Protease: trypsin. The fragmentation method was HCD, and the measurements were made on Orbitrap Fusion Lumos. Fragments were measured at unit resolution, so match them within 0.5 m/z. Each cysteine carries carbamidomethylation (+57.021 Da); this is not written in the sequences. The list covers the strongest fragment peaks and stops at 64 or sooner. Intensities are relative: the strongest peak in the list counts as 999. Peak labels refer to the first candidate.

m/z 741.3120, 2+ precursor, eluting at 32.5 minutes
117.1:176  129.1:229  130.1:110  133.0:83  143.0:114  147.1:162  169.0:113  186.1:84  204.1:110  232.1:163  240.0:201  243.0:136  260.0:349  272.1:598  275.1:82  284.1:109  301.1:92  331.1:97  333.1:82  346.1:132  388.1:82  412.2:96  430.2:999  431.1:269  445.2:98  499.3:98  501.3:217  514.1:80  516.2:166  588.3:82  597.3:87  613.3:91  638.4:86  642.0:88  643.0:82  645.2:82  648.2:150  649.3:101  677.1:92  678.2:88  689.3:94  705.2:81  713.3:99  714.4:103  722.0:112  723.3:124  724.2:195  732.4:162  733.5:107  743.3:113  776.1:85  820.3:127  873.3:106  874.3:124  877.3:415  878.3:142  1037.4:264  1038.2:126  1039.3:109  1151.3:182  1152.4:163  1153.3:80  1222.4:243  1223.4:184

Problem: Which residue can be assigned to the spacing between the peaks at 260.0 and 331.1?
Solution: The step is 71.1; alanine (A) has residue mass 71.0 and matches it.

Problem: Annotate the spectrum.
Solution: 147.1 y1, 333.1 y3, 430.2 y4, 501.3 y5, 648.2 y6, 820.3 y8, 877.3 y9, 1037.4 y10, 1151.3 y11, 1222.4 y12, 260.0 b2, 331.1 b3, 445.2 b4, 129.1 y1-H2O, 232.1 a2, 732.4 parent-H2O(2+), 431.1 y4+i, 878.3 y9+i, 1038.2 y10+i, 1152.4 y11+i, 1223.4 y12+i

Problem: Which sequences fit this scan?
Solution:
1. VCANCGGDFAPGEK	very high

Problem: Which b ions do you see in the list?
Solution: b2, b3 and b4.